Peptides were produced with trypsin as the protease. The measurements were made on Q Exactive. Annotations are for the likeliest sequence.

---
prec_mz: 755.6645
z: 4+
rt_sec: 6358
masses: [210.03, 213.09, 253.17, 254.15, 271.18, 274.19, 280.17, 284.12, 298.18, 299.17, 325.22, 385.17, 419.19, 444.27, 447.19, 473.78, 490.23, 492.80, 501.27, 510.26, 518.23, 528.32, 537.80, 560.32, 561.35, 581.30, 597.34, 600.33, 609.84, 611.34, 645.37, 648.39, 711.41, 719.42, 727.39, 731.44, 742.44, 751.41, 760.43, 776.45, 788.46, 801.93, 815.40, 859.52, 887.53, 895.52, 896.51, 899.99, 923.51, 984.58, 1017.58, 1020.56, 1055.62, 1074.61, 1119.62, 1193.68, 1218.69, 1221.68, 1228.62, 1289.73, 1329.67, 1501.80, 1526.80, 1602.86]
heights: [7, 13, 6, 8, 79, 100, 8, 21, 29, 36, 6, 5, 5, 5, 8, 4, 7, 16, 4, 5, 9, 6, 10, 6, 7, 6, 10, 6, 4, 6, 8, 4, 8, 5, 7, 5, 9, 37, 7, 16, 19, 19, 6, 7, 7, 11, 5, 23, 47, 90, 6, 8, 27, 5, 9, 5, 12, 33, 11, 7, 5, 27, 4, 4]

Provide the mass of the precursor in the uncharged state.
3018.629 Da, obtained as 4 × (m/z − 1.00728).

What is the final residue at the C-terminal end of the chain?
Arginine (R).

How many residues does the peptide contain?
30 residues long.

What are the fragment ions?
- y2, 274.19
- y6, 731.44
- y7, 788.46
- y8, 887.53
- y8++, 444.27
- y9, 984.58
- y9++, 492.80
- y10, 1055.62
- y10++, 528.32
- y11, 1218.69
- y11++, 609.84
- y12, 1289.73
- y12++, 645.37
- y14, 1501.80
- y14++, 751.41
- y14+++, 501.27
- y15, 1602.86
- y15++, 801.93
- y17++, 899.99
- y17+++, 600.33
- b4, 299.17
- b9, 859.52
- b10++, 473.78
- b11, 1017.58
- b12, 1074.61
- b12++, 537.80
- b13, 1221.68
- b13++, 611.34
- b8-H2O, 742.44
- a4, 271.18
- a13, 1193.68
- internal-PD, 213.09
- internal-GVP, 254.15
- internal-PVT-H2O, 280.17
- internal-PDA, 284.12
- internal-PVT, 298.18
- internal-PVK, 325.22
- internal-TPDA, 385.17
- internal-PDAY, 447.19
- internal-PVTPD, 510.26
- internal-PDAYA, 518.23
- internal-PVKHV, 561.35
- internal-PVTPDA, 581.30
- internal-PVKHVS, 648.39

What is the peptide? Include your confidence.
AAGVPVKHVSAGFPVTPDAYAPVGTKLDVR - 99%